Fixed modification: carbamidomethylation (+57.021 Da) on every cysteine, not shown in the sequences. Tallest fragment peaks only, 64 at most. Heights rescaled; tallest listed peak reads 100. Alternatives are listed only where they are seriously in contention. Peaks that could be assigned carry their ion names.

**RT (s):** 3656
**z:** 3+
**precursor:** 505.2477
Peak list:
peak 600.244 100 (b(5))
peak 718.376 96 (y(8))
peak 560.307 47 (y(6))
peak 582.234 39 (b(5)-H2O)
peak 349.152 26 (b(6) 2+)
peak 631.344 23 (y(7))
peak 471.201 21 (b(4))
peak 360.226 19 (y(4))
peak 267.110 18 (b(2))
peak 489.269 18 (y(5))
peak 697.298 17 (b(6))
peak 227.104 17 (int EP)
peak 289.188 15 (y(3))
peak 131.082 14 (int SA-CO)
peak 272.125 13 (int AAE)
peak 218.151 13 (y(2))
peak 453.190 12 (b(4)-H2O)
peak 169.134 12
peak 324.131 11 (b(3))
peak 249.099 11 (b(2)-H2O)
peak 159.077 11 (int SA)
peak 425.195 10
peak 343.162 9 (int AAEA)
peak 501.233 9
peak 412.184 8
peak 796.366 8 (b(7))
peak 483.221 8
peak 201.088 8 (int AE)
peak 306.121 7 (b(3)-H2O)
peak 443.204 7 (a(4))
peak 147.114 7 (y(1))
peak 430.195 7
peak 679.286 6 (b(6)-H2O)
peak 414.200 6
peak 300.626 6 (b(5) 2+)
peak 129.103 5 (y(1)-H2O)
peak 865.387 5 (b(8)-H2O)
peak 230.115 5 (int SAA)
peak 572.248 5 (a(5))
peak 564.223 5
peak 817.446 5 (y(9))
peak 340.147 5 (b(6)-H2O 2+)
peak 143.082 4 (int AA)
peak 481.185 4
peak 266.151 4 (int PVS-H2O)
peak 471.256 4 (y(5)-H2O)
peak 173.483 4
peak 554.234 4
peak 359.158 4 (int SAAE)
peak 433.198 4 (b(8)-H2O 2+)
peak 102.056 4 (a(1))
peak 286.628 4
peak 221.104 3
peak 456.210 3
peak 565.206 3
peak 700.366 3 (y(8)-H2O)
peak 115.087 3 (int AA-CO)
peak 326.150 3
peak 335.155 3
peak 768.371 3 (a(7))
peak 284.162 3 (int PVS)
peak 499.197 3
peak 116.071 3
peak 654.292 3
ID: EHGFEPVSAAEAAAK
Confidence: 99%
Monoisotopic mass: 1512.7209 Da
Mass error: +0.3 ppm
Explained intensity: 86%
Backbone bonds with an ion: 13 of 14
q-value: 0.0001
From protein: Ketol-acid reductoisomerase (NADP(+)) (ilvC, Q72CA6)
Residues: 58-72

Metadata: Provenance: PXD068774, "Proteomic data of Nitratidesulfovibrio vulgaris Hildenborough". Sample: Nitratidesulfovibrio vulgaris str. Hildenborough. The sample: strain: Hildenborough DSM 644; material: whole cell pellet; treatment: no sulfamethoxazole; dose: 0 µM; medium: hydrogen, acetate, sulfate; time: day 31, late stationary phase; extract: tryptic digest of crude extract. Peptides were produced with trypsin as the protease. Precursors were fragmented using HCD; instrument: Orbitrap Fusion.